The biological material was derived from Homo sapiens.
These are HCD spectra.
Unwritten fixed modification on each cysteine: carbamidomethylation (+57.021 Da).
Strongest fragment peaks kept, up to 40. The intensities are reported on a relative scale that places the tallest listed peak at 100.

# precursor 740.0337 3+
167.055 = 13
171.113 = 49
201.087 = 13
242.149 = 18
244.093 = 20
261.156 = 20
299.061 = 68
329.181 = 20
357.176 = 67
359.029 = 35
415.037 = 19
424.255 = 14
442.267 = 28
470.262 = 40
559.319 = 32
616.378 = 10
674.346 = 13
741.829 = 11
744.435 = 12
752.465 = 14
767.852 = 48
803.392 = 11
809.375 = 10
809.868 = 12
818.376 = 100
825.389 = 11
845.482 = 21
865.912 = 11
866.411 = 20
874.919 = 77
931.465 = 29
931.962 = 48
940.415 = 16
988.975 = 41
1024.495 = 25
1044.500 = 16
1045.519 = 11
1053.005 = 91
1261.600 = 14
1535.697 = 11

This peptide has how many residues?
21 residues in total.

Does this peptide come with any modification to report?
No, nothing to report.

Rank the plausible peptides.
IGADLLTGSESENKEDGLQNK 0.99

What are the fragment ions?
b2 171.113; b3 242.149; int EN 244.093; y2 261.156; a4 329.181; b4 357.176; a5 442.267; b5 470.262; y5 559.319; y6 674.346; y14++ 767.852; y7 803.392; y15-H2O++ 809.375; y15-NH3++ 809.868; y15++ 818.376; y16-H2O++ 865.912; y16-NH3++ 866.411; y16++ 874.919; y17++ 931.465; y17++ isotope 931.962; y18++ 988.975; y19++ 1024.495; y20-NH3++ 1044.500; y9 1045.519; y20++ 1053.005; y11 1261.600

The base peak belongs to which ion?
m/z 818.376 is due to y15++, that is, the last 15 residues (TGSESENKEDGLQNK), charge 2+.

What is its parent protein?
SCY1-like protein 2 (SCYL2, Q6P3W7), residues 652 to 672.